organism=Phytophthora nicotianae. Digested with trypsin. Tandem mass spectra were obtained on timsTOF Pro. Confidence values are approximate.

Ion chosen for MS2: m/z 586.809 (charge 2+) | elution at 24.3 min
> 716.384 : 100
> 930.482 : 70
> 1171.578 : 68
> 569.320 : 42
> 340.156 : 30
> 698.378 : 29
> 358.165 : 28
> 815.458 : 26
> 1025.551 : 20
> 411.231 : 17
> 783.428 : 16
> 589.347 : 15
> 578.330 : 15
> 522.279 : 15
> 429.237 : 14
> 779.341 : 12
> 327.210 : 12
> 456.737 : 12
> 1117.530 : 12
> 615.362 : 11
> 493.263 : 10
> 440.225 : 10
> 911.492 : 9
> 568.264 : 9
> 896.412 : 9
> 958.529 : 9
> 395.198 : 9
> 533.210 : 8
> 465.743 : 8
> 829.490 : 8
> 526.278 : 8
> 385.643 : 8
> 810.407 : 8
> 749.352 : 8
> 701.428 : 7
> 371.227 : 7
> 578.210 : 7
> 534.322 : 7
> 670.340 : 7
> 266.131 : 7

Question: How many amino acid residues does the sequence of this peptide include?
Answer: The peptide has 10 residues.

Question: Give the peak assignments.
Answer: {"y6": 716.384, "y7": 815.458, "y8": 930.482, "y8 2+": 465.743, "y9 2+": 522.279, "b3": 358.165, "b8 2+": 456.737, "b9": 1025.551, "y3-H2O": 371.227, "y6-H2O": 698.378, "b3-H2O": 340.156, "b5-H2O": 568.264}

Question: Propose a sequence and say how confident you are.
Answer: ELDVEPTKLE (99%)